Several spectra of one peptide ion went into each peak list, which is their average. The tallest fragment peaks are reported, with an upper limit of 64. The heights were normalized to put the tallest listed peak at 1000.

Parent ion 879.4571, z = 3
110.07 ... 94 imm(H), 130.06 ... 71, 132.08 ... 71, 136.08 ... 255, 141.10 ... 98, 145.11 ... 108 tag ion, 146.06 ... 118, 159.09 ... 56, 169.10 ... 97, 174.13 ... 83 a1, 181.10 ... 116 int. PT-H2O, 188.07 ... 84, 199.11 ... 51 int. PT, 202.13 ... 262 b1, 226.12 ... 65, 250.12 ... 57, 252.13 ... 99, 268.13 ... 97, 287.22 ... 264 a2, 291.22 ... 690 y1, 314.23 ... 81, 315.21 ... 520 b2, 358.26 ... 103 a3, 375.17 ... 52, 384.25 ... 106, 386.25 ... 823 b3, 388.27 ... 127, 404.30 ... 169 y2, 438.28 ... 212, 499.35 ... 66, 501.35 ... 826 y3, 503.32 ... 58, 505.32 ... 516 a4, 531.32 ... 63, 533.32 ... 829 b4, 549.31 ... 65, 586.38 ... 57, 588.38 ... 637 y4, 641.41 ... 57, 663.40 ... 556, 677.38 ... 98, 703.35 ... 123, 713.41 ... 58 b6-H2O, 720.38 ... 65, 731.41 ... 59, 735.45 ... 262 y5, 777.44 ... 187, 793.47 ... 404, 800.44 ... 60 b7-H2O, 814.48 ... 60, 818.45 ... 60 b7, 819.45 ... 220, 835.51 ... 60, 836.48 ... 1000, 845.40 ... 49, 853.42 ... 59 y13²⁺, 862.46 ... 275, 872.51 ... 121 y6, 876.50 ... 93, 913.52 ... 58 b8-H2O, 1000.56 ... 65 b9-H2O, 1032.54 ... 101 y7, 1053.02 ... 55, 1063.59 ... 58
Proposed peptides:
  [iTRAQ4plex]-GIAFPTSISVNNC[Carbamidomethyl]VC[Carbamidomethyl]HFSPLK[iTRAQ4plex] (confidence 0.99)
Modifications: an iTRAQ 4-plex tag on the N-terminus, carbamidomethylation on C13, carbamidomethylation on C15 and an iTRAQ 4-plex tag on K21 | Molecular formula: C112[13C]6H186N30[15N]2O32S2 | Matched intensity: 56% | Residues whose order the peaks leave open: P5-S7, S9-V14

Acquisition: Organism: Plasmodium falciparum. Fragmentation by HCD.